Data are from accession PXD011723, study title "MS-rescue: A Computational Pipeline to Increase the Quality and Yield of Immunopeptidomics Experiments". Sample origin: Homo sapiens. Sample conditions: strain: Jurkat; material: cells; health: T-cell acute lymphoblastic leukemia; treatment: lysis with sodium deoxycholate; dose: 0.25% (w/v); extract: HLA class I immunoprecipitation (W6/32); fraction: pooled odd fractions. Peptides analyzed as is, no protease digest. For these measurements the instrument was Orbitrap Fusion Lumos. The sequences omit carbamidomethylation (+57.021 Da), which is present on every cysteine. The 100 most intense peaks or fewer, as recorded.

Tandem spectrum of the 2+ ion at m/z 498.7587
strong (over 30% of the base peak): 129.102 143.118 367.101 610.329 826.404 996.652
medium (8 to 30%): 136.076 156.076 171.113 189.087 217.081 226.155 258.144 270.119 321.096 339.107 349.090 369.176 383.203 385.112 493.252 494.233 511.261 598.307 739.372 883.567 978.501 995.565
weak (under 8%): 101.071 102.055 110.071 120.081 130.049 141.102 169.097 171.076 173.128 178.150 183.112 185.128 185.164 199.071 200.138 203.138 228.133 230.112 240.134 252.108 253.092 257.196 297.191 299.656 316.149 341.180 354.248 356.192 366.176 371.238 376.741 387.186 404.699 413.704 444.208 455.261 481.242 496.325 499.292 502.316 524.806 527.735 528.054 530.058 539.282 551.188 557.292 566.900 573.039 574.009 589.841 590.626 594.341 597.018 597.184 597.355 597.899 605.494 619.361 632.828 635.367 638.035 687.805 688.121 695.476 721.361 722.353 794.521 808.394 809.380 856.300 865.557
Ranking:
1. GLSEVQLNH: near certain, 99%
Modified residues: none; Calculated monoisotopic mass: 995.5036 Da; Backbone bonds with an ion: 7 of 8; Protein match: G/T mismatch-specific thymine DNA glycosylase (TDG, Q13569); Taxon: Homo sapiens; Precursor neutral mass: 995.503 Da
Ions assigned:
* 101.071 = immonium Q
* 102.055 = immonium E
* 110.071 = immonium H
* 143.118 = a2
* 156.076 = y1
* 171.113 = b2
* 189.087 = SE-28 internal
* 199.071 = SE-18 internal
* 200.138 = VQ-28 internal
* 217.081 = SE internal
* 228.133 = VQ internal
* 240.134 = b3-18
* 252.108 = y2-18
* 253.092 = y2-17
* 258.144 = b3
* 270.119 = y2
* 316.149 = SEV internal
* 356.192 = QLN internal
* 366.176 = y3-17
* 369.176 = b4-18
* 383.203 = y3
* 387.186 = b4
* 404.699 = y7-18(2+)
* 413.704 = y7(2+)
* 444.208 = SEVQ internal
* 455.261 = VQLN internal
* 493.252 = y4-18
* 494.233 = y4-17
* 511.261 = y4
* 610.329 = y5
* 721.361 = y6-18
* 739.372 = y6
* 808.394 = y7-18
* 809.380 = y7-17
* 826.404 = y7